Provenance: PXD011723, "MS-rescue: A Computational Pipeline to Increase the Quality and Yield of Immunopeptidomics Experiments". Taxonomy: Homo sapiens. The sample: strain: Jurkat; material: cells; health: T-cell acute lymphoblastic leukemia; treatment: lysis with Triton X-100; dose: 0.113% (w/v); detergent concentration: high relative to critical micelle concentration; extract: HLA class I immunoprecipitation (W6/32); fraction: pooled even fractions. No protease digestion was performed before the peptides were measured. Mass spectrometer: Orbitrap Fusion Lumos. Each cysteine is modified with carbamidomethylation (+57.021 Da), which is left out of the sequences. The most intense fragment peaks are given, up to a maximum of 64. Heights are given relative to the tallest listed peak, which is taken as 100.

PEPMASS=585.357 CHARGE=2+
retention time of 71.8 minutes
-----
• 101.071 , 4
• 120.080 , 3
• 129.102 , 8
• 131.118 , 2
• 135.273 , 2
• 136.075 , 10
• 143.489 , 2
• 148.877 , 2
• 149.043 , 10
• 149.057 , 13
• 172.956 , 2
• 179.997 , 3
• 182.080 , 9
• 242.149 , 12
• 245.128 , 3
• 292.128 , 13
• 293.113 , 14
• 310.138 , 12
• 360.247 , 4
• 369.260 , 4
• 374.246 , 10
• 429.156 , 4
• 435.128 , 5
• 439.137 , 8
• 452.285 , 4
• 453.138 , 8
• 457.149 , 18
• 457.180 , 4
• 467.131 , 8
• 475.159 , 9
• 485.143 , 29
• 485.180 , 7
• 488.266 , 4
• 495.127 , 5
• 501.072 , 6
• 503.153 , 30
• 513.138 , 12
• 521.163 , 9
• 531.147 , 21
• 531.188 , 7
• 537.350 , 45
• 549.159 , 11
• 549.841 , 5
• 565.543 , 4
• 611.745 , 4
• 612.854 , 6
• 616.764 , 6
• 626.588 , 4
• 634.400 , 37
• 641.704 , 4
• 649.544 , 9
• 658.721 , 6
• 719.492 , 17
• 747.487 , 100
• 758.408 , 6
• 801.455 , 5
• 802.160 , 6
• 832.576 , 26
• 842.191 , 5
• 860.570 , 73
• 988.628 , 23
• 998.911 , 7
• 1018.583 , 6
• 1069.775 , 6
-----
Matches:
1. RVLPAPILQY 0.99
Calculated monoisotopic mass: 1168.6968 Da | Share of listed intensity explained: 55% | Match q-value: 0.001 | From protein: Protein argonaute-1 (AGO1, Q9UL18)
Fragment annotation:
b7 747.487
b8 860.570
b5 537.350
b6 634.400
a8 832.576
b9 988.628
a7 719.492
y2-NH3 293.113
y2-H2O 292.128
int LQ 242.149
y2 310.138
imm(Y) 136.075
b7++ 374.246
y1 182.080
y7 801.455
b3 369.260
int PILQ 452.285
imm(Q) 101.071